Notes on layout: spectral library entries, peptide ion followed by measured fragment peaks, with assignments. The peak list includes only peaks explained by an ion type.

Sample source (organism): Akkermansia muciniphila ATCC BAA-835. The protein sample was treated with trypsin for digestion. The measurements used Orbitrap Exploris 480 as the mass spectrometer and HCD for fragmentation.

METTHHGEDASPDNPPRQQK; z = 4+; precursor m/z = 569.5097
-----
- productMz 104.053, height 100, assignment imm. M
- productMz 110.071, height 21, assignment imm. H
- productMz 129.102, height 17, assignment y1-H2O+
- productMz 147.113, height 10, assignment y1+
- productMz 213.087, height 20, assignment internal PD
- productMz 233.095, height 71, assignment a2+
- productMz 261.090, height 45, assignment b2+
- productMz 327.130, height 25, assignment internal PDN
- productMz 368.709, height 10, assignment y6-NH3++
- productMz 377.222, height 66, assignment y6++
- productMz 425.733, height 14, assignment y7-NH3++
- productMz 434.243, height 49, assignment y7++
- productMz 445.175, height 9, assignment b4-H2O+
- productMz 519.698, height 15, assignment b9++
- productMz 531.771, height 22, assignment y9-NH3++
- productMz 540.283, height 78, assignment y9++
- productMz 555.221, height 11, assignment b10++
- productMz 565.250, height 10, assignment p-NH3++++
- productMz 565.506, height 9, assignment p-NH3++++ isotope
- productMz 583.797, height 20, assignment y10++
- productMz 589.731, height 11, assignment b11-H2O++
- productMz 598.734, height 19, assignment b11++
- productMz 604.951, height 19, assignment y16+++
- productMz 619.318, height 16, assignment y11++
- productMz 638.633, height 10, assignment y17+++
- productMz 656.385, height 40, assignment y5+
- productMz 672.317, height 88, assignment y18+++
- productMz 676.832, height 10, assignment y12++
- productMz 704.777, height 12, assignment b13++
- productMz 715.330, height 58, assignment y19+++
- productMz 736.413, height 13, assignment y6-NH3+
- productMz 753.438, height 65, assignment y6+
- productMz 769.865, height 36, assignment y14++
- productMz 838.393, height 32, assignment y15++
- productMz 867.480, height 23, assignment y7+
- productMz 982.506, height 12, assignment y8+
- productMz 1062.539, height 8, assignment y9-NH3+
- productMz 1079.560, height 21, assignment y9+
-----
Probability correct: 0.99

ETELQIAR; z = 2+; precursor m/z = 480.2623
-----
- productMz 101.071, height 7, assignment imm. Q
- productMz 102.055, height 32, assignment a1+
- productMz 175.119, height 28, assignment y1+
- productMz 203.103, height 16, assignment a2+
- productMz 213.087, height 23, assignment b2-H2O+
- productMz 231.097, height 11, assignment b2+
- productMz 242.150, height 9, assignment internal LQ
- productMz 246.156, height 42, assignment y2+
- productMz 342.129, height 25, assignment b3-H2O+
- productMz 359.240, height 59, assignment y3+
- productMz 360.140, height 5, assignment b3+
- productMz 455.218, height 9, assignment b4-H2O+
- productMz 469.286, height 8, assignment y4-H2O+
- productMz 470.272, height 24, assignment y4-NH3+
- productMz 487.299, height 100, assignment y4+
- productMz 600.383, height 73, assignment y5+
- productMz 711.414, height 13, assignment y6-H2O+
- productMz 729.425, height 62, assignment y6+
- productMz 830.472, height 8, assignment y7+
-----
Probability correct: 0.99

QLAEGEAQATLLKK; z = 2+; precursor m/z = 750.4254
-----
- productMz 101.071, height 27, assignment a1+
- productMz 102.055, height 7, assignment imm. E
- productMz 129.102, height 33, assignment y1-H2O+
- productMz 147.112, height 13, assignment y1+
- productMz 201.087, height 13, assignment internal AE
- productMz 214.155, height 39, assignment a2+
- productMz 224.140, height 8, assignment b2-H2O+
- productMz 242.150, height 25, assignment b2+
- productMz 258.108, height 8, assignment internal AEG
- productMz 275.208, height 13, assignment y2+
- productMz 296.160, height 11, assignment b3-NH3+
- productMz 313.186, height 17, assignment b3+
- productMz 388.291, height 10, assignment y3+
- productMz 425.205, height 7, assignment b4-NH3+
- productMz 442.230, height 8, assignment b4+
- productMz 501.374, height 7, assignment y4+
- productMz 529.813, height 9, assignment y10++
- productMz 594.338, height 8, assignment y11++
- productMz 602.422, height 8, assignment y5+
- productMz 629.854, height 14, assignment y12++
- productMz 673.461, height 15, assignment y6+
- productMz 686.396, height 7, assignment y13++
- productMz 741.422, height 81, assignment p-H2O++
- productMz 741.916, height 100, assignment p-NH3++
- productMz 801.521, height 13, assignment y7+
- productMz 872.560, height 26, assignment y8+
- productMz 1001.601, height 9, assignment y9+
- productMz 1058.621, height 46, assignment y10+
- productMz 1094.539, height 6, assignment b11-H2O+
- productMz 1187.664, height 27, assignment y11+
- productMz 1207.635, height 7, assignment b12-H2O+
- productMz 1258.699, height 51, assignment y12+
-----
Probability correct: 0.99

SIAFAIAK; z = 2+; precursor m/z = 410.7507
-----
- productMz 120.081, height 2, assignment imm. F
- productMz 129.102, height 3, assignment y1-H2O+
- productMz 147.113, height 4, assignment y1+
- productMz 157.133, height 2, assignment internal IA-CO
- productMz 173.128, height 100, assignment a2+
- productMz 185.129, height 2, assignment internal IA
- productMz 191.117, height 3, assignment internal AF-CO
- productMz 200.139, height 1, assignment y2-H2O+
- productMz 201.123, height 16, assignment b2+
- productMz 218.150, height 13, assignment y2+
- productMz 219.113, height 8, assignment internal AF
- productMz 244.166, height 1, assignment a3+
- productMz 256.165, height 1, assignment internal AIA
- productMz 290.150, height 24, assignment internal AFA
- productMz 331.234, height 8, assignment y3+
- productMz 332.197, height 2, assignment internal IAF
- productMz 402.271, height 8, assignment y4+
- productMz 403.231, height 7, assignment internal IAFA
- productMz 549.339, height 10, assignment y5+
- productMz 620.376, height 61, assignment y6+
- productMz 733.458, height 1, assignment y7+
-----
Probability correct: 0.99

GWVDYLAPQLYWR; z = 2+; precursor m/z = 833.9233
-----
- productMz 136.075, height 15, assignment imm. Y
- productMz 157.134, height 8, assignment internal LA-CO
- productMz 159.092, height 8, assignment imm. W
- productMz 175.119, height 9, assignment y1+
- productMz 185.129, height 4, assignment internal LA
- productMz 216.113, height 14, assignment a2+
- productMz 226.119, height 7, assignment internal PQ
- productMz 244.108, height 53, assignment b2+
- productMz 361.199, height 7, assignment y2+
- productMz 378.167, height 6, assignment internal VDY
- productMz 392.181, height 5, assignment internal DYL
- productMz 458.202, height 5, assignment b4+
- productMz 524.262, height 6, assignment y3+
- productMz 593.274, height 5, assignment a5+
- productMz 621.270, height 6, assignment b5+
- productMz 734.355, height 4, assignment b6+
- productMz 805.394, height 4, assignment b7+
- productMz 862.457, height 100, assignment y6+
- productMz 933.493, height 75, assignment y7+
- productMz 1029.562, height 9, assignment y8-NH3+
- productMz 1046.577, height 41, assignment y8+
- productMz 1209.642, height 23, assignment y9+
- productMz 1324.668, height 40, assignment y10+
- productMz 1423.732, height 10, assignment y11+
-----
Probability correct: 0.99